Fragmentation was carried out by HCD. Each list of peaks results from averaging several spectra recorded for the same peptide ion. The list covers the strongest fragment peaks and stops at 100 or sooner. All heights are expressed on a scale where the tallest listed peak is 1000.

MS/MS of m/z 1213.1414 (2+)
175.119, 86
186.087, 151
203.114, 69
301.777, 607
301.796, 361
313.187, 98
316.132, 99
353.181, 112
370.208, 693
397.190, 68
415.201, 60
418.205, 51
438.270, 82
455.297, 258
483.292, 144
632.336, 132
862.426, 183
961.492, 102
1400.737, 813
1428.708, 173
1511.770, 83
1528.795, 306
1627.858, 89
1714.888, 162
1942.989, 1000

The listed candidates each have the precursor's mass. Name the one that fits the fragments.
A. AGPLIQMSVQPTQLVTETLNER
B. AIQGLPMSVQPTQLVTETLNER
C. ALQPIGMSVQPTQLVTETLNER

Answer: B

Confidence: confident
Labelled peaks:
y1: 175.12
y3: 418.21
y5: 632.34
y7: 862.43
y8: 961.49
y12: 1400.74
y13: 1528.80
y14: 1627.86
y15: 1714.89
y17: 1942.99
b3: 313.19
b4: 370.21
b5: 483.29
y13-NH3: 1511.77
b4-NH3: 353.18
a5: 455.30
internal QG: 186.09
internal PMS: 316.13
internal PMSV: 415.20